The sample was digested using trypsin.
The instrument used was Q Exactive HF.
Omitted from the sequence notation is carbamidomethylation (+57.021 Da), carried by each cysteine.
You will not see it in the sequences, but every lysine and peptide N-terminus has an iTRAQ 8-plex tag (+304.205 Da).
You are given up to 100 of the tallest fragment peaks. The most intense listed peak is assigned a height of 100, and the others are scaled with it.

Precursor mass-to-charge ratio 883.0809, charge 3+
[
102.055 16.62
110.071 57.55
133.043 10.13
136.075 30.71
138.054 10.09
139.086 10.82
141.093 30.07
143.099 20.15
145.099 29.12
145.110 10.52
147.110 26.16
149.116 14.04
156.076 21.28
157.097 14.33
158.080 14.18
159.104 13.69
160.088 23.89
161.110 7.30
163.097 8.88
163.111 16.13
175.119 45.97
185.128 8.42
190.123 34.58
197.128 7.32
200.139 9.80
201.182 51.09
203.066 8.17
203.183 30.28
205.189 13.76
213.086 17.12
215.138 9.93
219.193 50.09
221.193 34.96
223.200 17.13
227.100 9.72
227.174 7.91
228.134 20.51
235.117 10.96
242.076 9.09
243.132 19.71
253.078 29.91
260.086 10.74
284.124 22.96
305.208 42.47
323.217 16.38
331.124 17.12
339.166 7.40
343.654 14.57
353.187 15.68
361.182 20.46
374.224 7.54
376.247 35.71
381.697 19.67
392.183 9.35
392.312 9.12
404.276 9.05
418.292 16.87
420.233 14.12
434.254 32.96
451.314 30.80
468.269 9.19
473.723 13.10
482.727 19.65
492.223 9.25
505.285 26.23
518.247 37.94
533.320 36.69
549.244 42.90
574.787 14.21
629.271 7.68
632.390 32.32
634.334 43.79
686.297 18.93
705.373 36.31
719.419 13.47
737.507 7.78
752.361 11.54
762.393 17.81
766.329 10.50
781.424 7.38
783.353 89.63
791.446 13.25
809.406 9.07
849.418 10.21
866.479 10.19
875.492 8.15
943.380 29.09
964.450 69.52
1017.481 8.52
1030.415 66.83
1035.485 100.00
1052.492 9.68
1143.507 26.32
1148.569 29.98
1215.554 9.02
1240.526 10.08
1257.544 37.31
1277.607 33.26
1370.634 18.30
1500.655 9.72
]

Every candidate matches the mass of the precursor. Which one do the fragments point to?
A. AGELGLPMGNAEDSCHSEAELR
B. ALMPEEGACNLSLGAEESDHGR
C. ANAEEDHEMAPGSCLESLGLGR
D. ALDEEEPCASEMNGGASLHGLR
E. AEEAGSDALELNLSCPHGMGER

Answer: E
b and y ions matched to peaks: 2 for A, 2 for B, 4 for C, 2 for D and 24 for E.

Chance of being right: 0.99
Peak identities:
175.12,y1
361.18,y3
492.22,y4
549.24,y5
686.30,y6
343.65,y6++
783.35,y7
392.18,y7++
943.38,y8
1030.42,y9
1143.51,y10
1257.54,y11
629.27,y11++
1370.63,y12
376.25,b1
505.29,b2
634.33,b3
705.37,b4
762.39,b5
849.42,b6
964.45,b7
1035.49,b8
1148.57,b9
1277.61,b10
766.33,y7-NH3
1240.53,y11-NH3
1017.48,b8-H2O
185.13,internal AL
200.14,internal LN-CO
203.07,internal SD
215.14,internal LE-CO
228.13,internal LN
235.12,internal PH
242.08,internal GSD-H2O
243.13,internal LE
260.09,internal GSD
331.12,internal AGSD
102.06,imm E
110.07,imm H
133.04,imm C(cam)